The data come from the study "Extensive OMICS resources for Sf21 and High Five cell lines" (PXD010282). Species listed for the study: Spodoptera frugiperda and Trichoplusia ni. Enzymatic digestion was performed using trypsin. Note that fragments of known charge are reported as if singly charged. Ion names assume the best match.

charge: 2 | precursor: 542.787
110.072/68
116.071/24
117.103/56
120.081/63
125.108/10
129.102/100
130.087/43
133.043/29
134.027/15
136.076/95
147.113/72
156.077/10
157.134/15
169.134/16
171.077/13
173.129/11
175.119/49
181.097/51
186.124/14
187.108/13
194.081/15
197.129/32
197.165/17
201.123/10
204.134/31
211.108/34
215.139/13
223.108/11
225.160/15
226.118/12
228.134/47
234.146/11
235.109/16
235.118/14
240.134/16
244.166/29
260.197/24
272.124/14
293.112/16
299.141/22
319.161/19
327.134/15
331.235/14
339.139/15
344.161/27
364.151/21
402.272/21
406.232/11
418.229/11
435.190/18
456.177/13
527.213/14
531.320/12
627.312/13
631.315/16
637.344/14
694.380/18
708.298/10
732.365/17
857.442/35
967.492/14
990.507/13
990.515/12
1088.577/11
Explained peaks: 147.113 [y1 +K], 260.197 [y2 +I], 331.235 [y3 +A], 402.272 [y4 +A], 531.320 [y5 +E], 694.380 [y6 +Y], 857.442 [y7 +Y], 228.134 [b2 +VQ], 129.102 [y1-H2O], 130.087 [y1-NH3], 967.492 [y8-H2O], 211.108 [b2-NH3], 272.124 [internal EAA], 364.151 [internal YEA], 435.190 [internal YEAA], 456.177 [internal YYE], 527.213 [internal YYEA], 136.076 [imm(Y)]
Best hit: VQYYEAAIK, probability 0.99
Modifications: none
Formula: C51H77N11O15
Calculated mass: 1083.5601 Da
Explained intensity: 39%
Bonds covered: 7 of 8
Protein match: Tyrosine--tRNA ligase (LOC126913064, A0A2H1V1Y3)
Location: 91-99
Protein's organism: Spodoptera frugiperda
Measured neutral mass: 1083.559 Da
Residues whose order the peaks leave open: V1-Q2